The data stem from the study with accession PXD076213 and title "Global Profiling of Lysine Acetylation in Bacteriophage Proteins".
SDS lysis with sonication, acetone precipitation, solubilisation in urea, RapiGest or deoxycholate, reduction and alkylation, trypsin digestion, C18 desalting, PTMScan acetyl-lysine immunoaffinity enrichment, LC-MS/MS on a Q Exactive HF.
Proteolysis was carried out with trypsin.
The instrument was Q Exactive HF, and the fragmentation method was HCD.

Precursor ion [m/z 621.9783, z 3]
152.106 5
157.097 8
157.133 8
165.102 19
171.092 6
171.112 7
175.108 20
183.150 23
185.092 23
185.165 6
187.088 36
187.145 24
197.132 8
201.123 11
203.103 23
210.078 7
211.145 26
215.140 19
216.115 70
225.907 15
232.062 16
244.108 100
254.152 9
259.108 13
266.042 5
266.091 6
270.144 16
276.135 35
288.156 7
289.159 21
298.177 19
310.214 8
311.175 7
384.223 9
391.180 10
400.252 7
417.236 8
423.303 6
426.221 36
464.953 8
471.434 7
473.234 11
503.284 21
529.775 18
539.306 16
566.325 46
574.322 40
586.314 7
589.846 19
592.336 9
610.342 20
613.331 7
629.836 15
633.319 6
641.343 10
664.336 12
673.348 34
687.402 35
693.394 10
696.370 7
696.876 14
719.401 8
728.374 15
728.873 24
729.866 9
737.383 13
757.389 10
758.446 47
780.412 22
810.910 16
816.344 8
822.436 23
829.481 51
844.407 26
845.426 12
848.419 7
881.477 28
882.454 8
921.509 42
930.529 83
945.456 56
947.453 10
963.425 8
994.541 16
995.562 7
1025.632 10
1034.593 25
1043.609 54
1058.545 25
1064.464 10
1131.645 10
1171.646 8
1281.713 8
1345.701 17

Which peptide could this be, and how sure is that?
GWFQSSLLTSM(ox)AIHNR [confident, 99%]

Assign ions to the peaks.
216.115 a2, 244.108 b2, 270.144 int. SSL-H2O, 288.156 int. SSL, 289.159 y2, 391.180 b3, 426.221 y3, 473.234 y8 2+, 529.775 y9 2+, 539.306 y4, 586.314 y10 2+, 610.342 y5, 629.836 y11 2+, 664.336 y12-H2O 2+, 673.348 y12 2+, 728.374 y13-H2O 2+, 728.873 y13-NH3 2+, 737.383 y13 2+, 757.389 y6, 780.412 y7-CH4SO, 810.910 y14 2+, 844.407 y7, 945.456 y8, 994.541 y9-CH4SO, 1058.545 y9, 1171.646 y10, 1345.701 y12

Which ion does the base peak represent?
Peak at m/z 244.108, assigned b2: the first 2 residues (GW), charge 1+.

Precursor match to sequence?
The theoretical m/z is 621.9772, which gives an error of +1.8 ppm.